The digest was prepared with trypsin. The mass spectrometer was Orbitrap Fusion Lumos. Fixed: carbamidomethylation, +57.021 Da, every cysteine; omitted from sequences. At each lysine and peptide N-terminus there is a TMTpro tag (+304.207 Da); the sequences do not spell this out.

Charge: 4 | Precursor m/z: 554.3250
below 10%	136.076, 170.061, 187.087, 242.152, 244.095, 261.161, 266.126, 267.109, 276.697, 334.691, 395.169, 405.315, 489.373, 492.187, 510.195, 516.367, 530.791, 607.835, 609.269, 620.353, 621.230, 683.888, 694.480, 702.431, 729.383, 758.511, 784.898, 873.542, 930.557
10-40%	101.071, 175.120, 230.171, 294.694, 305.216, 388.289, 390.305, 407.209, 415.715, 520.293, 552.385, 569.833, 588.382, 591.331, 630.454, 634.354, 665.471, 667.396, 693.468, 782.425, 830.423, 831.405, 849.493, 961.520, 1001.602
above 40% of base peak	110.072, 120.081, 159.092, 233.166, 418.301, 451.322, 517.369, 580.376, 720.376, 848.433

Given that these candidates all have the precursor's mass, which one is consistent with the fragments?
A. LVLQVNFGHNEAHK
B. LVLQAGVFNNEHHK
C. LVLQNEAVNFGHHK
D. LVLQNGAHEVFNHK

D fits best.

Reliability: almost certain
Assignments: immonium Q 101.071 | immonium H 110.072 | immonium F 120.081 | internal LQ 242.152 | internal GAH 266.126 | internal HE 267.109 | y2++ 294.694 | tag ion 305.216 | a1+ 390.305 | internal GAHE 395.169 | b1+ 418.301 | y1+ 451.322 | a2+ 489.373 | b2+ 517.369 | y6-NH3++ 530.791 | y2+ 588.382 | y7++ 607.835 | b3+ 630.454 | y8-H2O++ 634.354 | y3+ 702.431 | y10-NH3++ 720.376 | b4+ 758.511 | y4+ 849.493